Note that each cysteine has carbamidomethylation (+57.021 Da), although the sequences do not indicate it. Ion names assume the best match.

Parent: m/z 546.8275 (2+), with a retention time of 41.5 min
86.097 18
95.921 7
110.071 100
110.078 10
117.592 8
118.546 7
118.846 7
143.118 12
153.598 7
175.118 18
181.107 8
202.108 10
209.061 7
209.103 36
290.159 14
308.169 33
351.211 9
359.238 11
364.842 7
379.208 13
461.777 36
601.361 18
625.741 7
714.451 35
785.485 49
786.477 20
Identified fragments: 86.097: immonium L/I | 110.071: immonium H | 143.118: a2 | 175.118: y1 | 181.107: int. HA-CO | 209.103: int. HA | 290.159: b3-H2O | 308.169: b3 | 351.211: a4 | 359.238: y3 | 379.208: b4 | 461.777: y8 2+ | 601.361: y5 | 714.451: y6 | 785.485: y7
Candidate peptides: {"AVHALIEALR": "high"}
Modifications: none | Error: -4.3 ppm | Explained intensity: 81% | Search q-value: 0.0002 | From protein: HEAT repeat domain-containing protein (NITMOv2_4497, A0A0K2GIV6) | Protein's organism: Nitrospira moscoviensis | Neutral mass: 1091.640 Da | Order taken from the database: A1-V2, I6-E7, A8-L9

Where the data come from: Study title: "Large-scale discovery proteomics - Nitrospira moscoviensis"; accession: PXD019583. Derived from Nitrospira moscoviensis. Sample conditions: run type: fraction series; strain: M-1; genome: NZ_CP011801.1; material: cells; medium: NOB mineral salts medium with nitrite; setting: membrane bioreactor, steady state; extract: soluble protein fraction, high pH reversed-phase fractionated; fraction: high pH fraction 7. The protease used was trypsin. The experiment used Q Exactive as its mass spectrometer.